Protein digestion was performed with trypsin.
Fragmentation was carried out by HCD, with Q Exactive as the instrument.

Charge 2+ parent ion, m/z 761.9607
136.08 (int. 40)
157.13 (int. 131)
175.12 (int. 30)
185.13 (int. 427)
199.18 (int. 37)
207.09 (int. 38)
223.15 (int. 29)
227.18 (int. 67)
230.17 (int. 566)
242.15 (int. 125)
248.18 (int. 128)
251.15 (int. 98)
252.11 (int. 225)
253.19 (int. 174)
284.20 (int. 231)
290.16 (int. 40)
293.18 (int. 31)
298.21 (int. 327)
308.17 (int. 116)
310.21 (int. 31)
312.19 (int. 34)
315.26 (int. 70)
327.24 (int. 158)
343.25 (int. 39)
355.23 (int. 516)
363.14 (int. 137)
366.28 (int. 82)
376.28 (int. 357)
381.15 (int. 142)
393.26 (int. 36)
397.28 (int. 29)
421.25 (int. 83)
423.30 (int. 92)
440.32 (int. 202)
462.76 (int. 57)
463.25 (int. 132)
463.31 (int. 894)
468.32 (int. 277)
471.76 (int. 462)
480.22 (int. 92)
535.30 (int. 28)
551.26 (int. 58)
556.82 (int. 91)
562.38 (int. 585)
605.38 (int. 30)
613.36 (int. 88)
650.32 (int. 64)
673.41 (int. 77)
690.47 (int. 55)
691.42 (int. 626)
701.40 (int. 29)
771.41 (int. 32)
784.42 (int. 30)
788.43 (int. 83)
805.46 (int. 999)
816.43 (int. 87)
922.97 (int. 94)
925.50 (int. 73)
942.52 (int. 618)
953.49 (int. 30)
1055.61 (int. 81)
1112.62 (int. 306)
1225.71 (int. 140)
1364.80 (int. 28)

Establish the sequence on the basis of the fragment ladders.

The precursor ion (m/z 761.9607, charge 2+) has a neutral mass of 1521.907 Da.

Take water plus a proton (19.018) as the start and read the y series from the C-terminus:
y1 376.28: +357.26 = K(+229.16)
y2 463.31: +87.03 = S
y3 562.38: +99.07 = V
y4 691.42: +129.04 = E
y5 805.46: +114.04 = N
y6 942.52: +137.06 = H
y7 1055.61: +113.09 = L/I
y8 1112.62: +57.01 = G
y9 1225.71: +113.09 = L/I
MH+ exceeds the last y ion by 297.20, corresponding to a stretch that the mass alone does not identify

b ions, from the N-terminus, starting at a proton (1.007):
b2 185.13: +184.12 = possibly A + L/I (order not shown)
b3 298.21: +113.08 = L/I
b5 468.32: +170.11 = possibly A + V, or G + L/I (order not shown)

From these steps alone: [gap 184.12]LLGLHNEVSK(tmt). Leu and Ile weigh the same, so both are written L.

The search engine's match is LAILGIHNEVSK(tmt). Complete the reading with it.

184.12 Da is LA, whose residues add up to 184.121.
Peptide mass: 1521.908 Da (calculated).

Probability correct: 99%
Annotation:
y5 805.46
y2 463.31
y4 691.42
y6 942.52
y3 562.38
tag ion 230.17
int. AILG 355.23
y6++ 471.76
b2 185.13
y1 376.28
b3 298.21
y8 1112.62
b5 468.32
int. ILG 284.20
int. HN 252.11
a5 440.32
int. HNE 381.15
y9 1225.71
int. HNE-H2O 363.14
y6-NH3++ 463.25
a2 157.13
int. GIH 308.17
int. IH 251.15
int. HNEV 480.22
y8++ 556.82
y9++ 613.36
int. LGIH 421.25
y5-NH3 788.43
y7 1055.61
y4-H2O 673.41
y6-NH3 925.50
int. IL 227.18
y6-H2O++ 462.76
int. IL-CO 199.18
int. IH-CO 223.15
int. ILGI 397.28